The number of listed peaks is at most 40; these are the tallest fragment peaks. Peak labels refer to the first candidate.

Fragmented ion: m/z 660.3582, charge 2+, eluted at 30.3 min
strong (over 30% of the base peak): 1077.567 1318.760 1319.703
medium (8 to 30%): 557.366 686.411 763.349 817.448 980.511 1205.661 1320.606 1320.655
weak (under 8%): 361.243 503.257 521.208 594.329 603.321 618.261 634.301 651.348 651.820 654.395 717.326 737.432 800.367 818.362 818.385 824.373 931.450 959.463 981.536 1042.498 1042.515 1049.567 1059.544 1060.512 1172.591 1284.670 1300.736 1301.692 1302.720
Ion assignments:
361.24	y_3+
557.37	y_5+
686.41	y_6+
817.45	y_7+
980.51	y_8+
1077.57	y_9+
1205.66	y_10+
503.26	b_5+
634.30	b_6+
763.35	b_7+
959.46	b_9+
1060.51	b_10+
1059.54	y_9-H2O+
594.33	y_10-H2O++
1042.50	b_10-H2O+
651.35	prec-H2O++
1319.70	prec+
521.21	internal PYME
618.26	internal PYMEP
717.33	internal PYMEPV
Call: GGKPYMEPVTLK [very high]
Elemental formula: C60H98N14O17S | Monoisotopic mass: 1318.6955 Da | Precursor error: +4.8 ppm | Backbone bonds with an ion: 8 of 11 | Protein match: 4-hydroxyphenylpyruvate dioxygenase (hppD, A0A3M7THX7) | Residues: 116-127

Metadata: The sample originates from Chryseobacterium nematophagum. The sample: material: culture supernatant (secreted proteins); time: overnight culture; extract: TCA precipitation. Digestion: trypsin. MS used: timsTOF HT.